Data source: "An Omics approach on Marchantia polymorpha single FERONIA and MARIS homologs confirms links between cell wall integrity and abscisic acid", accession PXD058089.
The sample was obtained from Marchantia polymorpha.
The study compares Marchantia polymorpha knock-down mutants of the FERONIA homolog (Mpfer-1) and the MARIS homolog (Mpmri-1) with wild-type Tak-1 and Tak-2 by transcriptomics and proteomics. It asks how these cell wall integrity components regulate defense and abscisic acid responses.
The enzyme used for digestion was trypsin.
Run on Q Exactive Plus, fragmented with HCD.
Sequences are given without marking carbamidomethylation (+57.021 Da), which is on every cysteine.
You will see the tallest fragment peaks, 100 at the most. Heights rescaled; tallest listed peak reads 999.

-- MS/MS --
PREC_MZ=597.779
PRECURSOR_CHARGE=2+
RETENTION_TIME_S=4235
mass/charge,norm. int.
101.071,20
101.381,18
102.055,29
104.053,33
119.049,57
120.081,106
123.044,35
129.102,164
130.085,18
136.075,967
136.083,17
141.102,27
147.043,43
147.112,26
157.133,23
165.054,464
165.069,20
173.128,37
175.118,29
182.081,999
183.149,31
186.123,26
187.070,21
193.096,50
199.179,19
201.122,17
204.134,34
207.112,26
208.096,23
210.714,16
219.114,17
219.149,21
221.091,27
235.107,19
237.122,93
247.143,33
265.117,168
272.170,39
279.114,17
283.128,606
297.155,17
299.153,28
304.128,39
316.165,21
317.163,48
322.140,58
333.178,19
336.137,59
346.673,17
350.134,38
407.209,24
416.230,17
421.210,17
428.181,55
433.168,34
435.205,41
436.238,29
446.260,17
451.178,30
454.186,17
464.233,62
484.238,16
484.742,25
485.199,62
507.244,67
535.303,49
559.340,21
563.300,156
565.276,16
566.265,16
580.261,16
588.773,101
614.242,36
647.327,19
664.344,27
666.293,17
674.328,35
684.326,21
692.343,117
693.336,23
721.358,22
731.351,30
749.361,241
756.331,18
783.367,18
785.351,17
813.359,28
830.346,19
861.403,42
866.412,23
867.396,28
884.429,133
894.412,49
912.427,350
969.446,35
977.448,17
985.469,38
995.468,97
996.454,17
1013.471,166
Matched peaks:
m/z 182.081: y1 +Y
m/z 283.128: y2 +T
m/z 186.123: b2 +KG
m/z 317.163: b3 +M
m/z 464.233: b4 +F
m/z 563.300: b5 +V
m/z 692.343: b6 +E
m/z 346.673: b6^2+
m/z 749.361: b7 +G
m/z 912.427: b8 +Y
m/z 1013.471: b9 +T
m/z 507.244: b9^2+
m/z 265.117: y2-H2O
m/z 428.181: y3-H2O
m/z 485.199: y4-H2O
m/z 614.242: y5-H2O
m/z 299.153: b3-H2O
m/z 674.328: b6-H2O
m/z 731.351: b7-H2O
m/z 894.412: b8-H2O
m/z 995.468: b9-H2O
m/z 996.454: b9-NH3
m/z 436.238: a4
m/z 535.303: a5
m/z 664.344: a6
m/z 884.429: a8
m/z 588.773: parent-H2O^2+
m/z 187.070: EG internal
m/z 193.096: GY-CO internal
m/z 219.149: FV-CO internal
m/z 221.091: GY internal
m/z 247.143: FV internal
m/z 279.114: MF internal
m/z 304.128: GYT-H2O internal
m/z 322.140: GYT internal
m/z 336.137: GMF internal
m/z 350.134: EGY internal
m/z 435.205: GMFV internal
m/z 451.178: EGYT internal
m/z 102.055: Imm-E
m/z 104.053: Imm-M
m/z 120.081: Imm-F
m/z 136.075: Imm-Y
Potential peptides: {"KGMFVEGYTY": "high, 99%"}
PTMs: none; Theoretical neutral mass: 1193.5427 Da; Matched intensity: 73%; Bonds covered: 8 of 9; Measured neutral mass: 1193.543 Da; Order not shown by the fragments: K1-G2
Probably co-isolated: M[Oxidation]SHVSTGGGASLELLEGK (3+, m/z 596.96): y1 147.112, y2 204.134, y3 333.178, y4 446.260, y5 559.340, b9 830.346